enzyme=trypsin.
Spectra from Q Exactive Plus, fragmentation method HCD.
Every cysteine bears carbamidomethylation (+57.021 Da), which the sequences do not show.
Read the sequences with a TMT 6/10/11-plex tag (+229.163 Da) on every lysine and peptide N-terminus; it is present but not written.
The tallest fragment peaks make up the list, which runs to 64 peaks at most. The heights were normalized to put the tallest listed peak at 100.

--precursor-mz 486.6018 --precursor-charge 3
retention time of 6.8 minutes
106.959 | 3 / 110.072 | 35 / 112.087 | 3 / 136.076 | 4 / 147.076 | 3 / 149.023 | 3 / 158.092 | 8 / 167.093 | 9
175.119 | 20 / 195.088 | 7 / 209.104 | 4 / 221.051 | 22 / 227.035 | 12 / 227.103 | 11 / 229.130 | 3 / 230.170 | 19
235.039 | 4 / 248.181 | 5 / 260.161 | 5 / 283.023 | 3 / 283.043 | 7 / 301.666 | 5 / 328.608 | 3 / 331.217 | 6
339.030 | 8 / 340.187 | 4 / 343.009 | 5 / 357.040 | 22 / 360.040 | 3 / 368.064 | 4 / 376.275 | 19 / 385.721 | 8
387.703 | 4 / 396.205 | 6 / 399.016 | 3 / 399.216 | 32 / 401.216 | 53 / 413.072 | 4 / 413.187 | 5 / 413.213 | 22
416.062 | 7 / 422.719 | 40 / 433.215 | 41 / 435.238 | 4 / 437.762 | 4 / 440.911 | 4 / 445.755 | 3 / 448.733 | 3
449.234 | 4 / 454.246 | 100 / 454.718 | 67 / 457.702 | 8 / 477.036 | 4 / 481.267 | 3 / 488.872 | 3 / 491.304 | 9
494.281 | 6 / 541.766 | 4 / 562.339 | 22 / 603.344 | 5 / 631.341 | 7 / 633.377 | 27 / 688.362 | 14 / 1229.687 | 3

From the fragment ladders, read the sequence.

The uncharged mass of the precursor at m/z 486.6018 (3+) is 1456.784 Da.

The y ions, taken from the C-terminus, build up from water plus a proton (19.018):
y1 376.275: +357.257 = K(+229.16)
y2 491.304: +115.029 = D
y3 562.339: +71.035 = A
y4 633.377: +71.038 = A
Step from the last y ion to MH+: 824.41 = residues not identified by this step

b ladder from the N-terminus, baseline proton = 1.007:
b1 331.217: +330.210 = T with the terminal +229.16
b2 494.281: +163.064 = Y
b3 631.341: +137.060 = H
b4 688.362: +57.021 = G

Across the two ladders, b 688.362 to the complement of y 633.377: 137.06 = H

The peptide in the match is TYHGHAADK, at 1456.783 Da by calculation.

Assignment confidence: confident
Peak labels: 110.072 imm H | 633.377 y(4) | 562.339 y(3) | 413.213 b(5)++ | 230.170 cleaved tag | 376.275 y(1) | 688.362 b(4) | 491.304 y(2) | 385.721 y(5)++ | 631.341 b(3) | 331.217 b(1) | 494.281 b(2) | 603.344 a(3) | 541.766 b(8)++ | 136.076 imm Y | 448.733 b(6)++